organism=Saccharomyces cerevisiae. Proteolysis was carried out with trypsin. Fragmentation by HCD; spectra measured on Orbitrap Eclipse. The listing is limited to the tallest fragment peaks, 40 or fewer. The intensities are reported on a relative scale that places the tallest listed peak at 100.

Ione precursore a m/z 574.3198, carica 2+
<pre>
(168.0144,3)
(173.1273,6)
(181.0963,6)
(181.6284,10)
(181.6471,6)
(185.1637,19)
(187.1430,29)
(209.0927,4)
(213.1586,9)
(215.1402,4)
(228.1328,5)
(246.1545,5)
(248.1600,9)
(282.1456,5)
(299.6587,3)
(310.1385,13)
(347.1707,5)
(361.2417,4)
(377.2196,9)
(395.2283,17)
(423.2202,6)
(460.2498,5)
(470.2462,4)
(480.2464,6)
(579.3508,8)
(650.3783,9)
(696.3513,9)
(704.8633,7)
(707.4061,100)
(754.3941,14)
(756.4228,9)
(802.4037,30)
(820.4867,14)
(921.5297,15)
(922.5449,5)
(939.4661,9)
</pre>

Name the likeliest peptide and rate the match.
1. EPTIGAAFLTK (99%)

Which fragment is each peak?
209.09 -> b2-H2O, 248.16 -> y2, 310.14 -> b3-H2O, 347.17 -> GAAF internal, 361.24 -> y3, 423.22 -> b4-H2O, 480.25 -> b5-H2O, 579.35 -> y5, 650.38 -> y6, 707.41 -> y7, 820.49 -> y8, 921.53 -> y9

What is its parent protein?
GTP-binding protein YPT53 (YPT53, P36019), residues 42 to 52.